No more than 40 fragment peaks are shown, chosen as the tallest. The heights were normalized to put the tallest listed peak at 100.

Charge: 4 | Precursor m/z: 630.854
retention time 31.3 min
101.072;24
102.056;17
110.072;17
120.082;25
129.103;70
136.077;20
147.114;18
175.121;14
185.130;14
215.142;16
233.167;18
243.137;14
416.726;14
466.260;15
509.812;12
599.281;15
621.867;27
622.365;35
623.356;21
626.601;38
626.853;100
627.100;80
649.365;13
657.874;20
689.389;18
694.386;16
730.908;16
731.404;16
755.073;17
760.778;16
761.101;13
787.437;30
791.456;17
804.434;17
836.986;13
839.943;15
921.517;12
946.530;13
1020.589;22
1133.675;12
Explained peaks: {"101.072": "immonium Q", "102.056": "immonium E", "110.072": "immonium H", "129.103": "y_1-H2O", "147.114": "y_1", "416.726": "b_7(2+)", "466.260": "b_8(2+)", "626.601": "precursor-NH3(4+)", "626.853": "precursor-NH3(4+) 13C", "627.100": "precursor-NH3(4+) 13C2", "649.365": "b_12-NH3(2+)", "657.874": "b_12(2+)", "689.389": "y_6", "694.386": "y_12-H2O(2+)", "946.530": "y_8"}
Interpretation: [-17.0265]-QNLDKLHVIAQALM[+15.9949]EKETLQAK
How sure: 90%
PTMs: cyclisation to pyroglutamate on the N-terminus and oxidation on M14
Monoisotopic mass: 2519.3418 Da
Intensity explained: 51%
Cleavages seen: 6 of 21
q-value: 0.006
From protein: ATP-dependent zinc metalloprotease FtsH (ftsH, A0A8S0W6J9)
Protein's organism: Acididesulfobacillus acetoxydans
Neutral mass: 2519.387 Da
Residues whose order the peaks leave open: Q1-H7, I9-A12, L13-M14, E15-K16, E17-A21

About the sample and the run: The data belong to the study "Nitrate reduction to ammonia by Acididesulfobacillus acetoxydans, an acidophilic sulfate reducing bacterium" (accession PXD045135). The sample was obtained from Acididesulfobacillus acetoxydans. Sample conditions: strain: DSM 29876; material: cells; medium: anoxic basal medium with glycerol and yeast extract; time: mid-exponential phase; treatment: nitrate as electron acceptor (20 mM nitrate). The sample was digested using trypsin. Fragmentation by HCD; spectra measured on Orbitrap Exploris 480.